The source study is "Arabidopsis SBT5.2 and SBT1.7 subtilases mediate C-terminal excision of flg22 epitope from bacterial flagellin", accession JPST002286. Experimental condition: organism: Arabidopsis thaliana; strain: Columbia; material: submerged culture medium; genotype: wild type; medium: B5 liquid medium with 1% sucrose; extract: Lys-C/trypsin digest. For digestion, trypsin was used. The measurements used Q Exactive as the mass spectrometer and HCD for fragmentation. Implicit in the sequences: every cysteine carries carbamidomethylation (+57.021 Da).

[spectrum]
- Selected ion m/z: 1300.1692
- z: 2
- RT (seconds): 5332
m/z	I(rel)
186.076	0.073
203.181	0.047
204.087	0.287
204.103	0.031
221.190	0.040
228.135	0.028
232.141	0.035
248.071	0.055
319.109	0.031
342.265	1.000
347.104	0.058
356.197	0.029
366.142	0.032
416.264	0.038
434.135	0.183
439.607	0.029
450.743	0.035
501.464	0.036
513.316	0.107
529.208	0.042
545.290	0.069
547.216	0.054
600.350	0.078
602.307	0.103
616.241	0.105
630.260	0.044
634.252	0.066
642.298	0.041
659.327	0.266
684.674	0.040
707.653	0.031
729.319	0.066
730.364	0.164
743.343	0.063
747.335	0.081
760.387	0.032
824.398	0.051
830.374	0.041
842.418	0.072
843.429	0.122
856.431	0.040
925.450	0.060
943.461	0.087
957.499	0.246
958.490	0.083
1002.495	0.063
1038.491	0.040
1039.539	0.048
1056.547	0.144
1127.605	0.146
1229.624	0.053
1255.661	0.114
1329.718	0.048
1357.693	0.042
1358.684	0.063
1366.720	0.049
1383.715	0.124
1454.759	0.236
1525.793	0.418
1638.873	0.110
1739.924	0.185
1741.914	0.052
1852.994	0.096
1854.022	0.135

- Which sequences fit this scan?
  TVSCADILTIAAQQAVNLAGGPSWR (prob. 0.99)

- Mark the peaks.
  545.290 y4, 602.307 y5, 659.327 y6, 730.364 y7, 957.499 y9, 1127.605 y11, 1255.661 y12, 1383.715 y13, 1454.759 y14, 1525.793 y15, 1638.873 y16, 1739.924 y17, 1852.994 y18, 634.252 b6, 747.335 b7, 642.298 y6-NH3, 1039.539 y10-NH3, 616.241 b6-H2O, 729.319 b7-H2O, 842.418 b8-H2O, 943.461 b9-H2O, 228.135 internal-NL, 248.071 internal-SC, 319.109 internal-SCA, 347.104 internal-CAD, 356.197 internal-NLAG, 434.135 internal-SCAD

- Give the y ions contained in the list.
  y4, y5, y6, y7, y9, y11, y12, y13, y14, y15, y16, y17 and y18.

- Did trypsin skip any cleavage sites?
  It has none.

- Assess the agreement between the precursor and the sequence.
  Calculated m/z 1300.1685 implies an error of +0.5 ppm.